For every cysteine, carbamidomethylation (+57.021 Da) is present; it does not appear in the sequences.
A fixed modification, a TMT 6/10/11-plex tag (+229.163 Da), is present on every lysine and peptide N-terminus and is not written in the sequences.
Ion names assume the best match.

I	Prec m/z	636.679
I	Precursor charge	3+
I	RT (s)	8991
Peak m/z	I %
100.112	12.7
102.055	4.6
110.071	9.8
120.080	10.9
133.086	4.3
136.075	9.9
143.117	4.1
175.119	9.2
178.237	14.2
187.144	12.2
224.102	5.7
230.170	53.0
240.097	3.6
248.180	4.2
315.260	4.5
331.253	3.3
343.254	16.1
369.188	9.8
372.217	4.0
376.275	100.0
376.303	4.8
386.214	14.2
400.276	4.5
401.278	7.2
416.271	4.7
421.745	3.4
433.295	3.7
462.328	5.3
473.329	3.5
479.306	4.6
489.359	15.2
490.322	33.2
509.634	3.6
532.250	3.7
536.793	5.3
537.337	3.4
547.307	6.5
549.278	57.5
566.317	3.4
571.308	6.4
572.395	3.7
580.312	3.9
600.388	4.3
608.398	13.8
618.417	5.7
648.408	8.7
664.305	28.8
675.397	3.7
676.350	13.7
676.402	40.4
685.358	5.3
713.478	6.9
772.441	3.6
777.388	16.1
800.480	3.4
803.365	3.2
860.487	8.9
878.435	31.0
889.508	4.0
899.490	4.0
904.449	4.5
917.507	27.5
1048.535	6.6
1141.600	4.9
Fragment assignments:
- imm. F, 120.080
- imm. Y, 136.075
- y1, 175.119
- cleaved tag, 230.170
- a1, 315.260
- b1, 343.254
- y3-NH3, 369.188
- y3, 386.214
- a2, 462.328
- b2, 490.322
- y4-NH3, 532.250
- y4, 549.278
- a3, 648.408
- y5, 664.305
- b3, 676.402
- y6, 777.388
- b5, 860.487
- y7, 878.435
- a6, 889.508
- b6-H2O, 899.490
- b6, 917.507
- y9, 1048.535
Rank 1: IFWPSGITIDYPNR, probability 99%
Modifications: only the fixed ones
Formula: C88[13C]4H135N20[15N]O23
Theoretical neutral mass: 1907.0144 Da
Backbone bonds with an ion: 11 of 13
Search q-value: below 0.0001
Protein: EGF-like domain-containing protein (LRP2, A0ABI8A380)
Taxon: Felis catus
Observed mass: 1907.015 Da

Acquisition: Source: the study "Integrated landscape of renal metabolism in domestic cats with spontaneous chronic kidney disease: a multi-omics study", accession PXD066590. The sample under study is from Felis catus. Sample conditions: material: kidney medulla. The protease here was trypsin. Spectra were acquired on Orbitrap Fusion Lumos.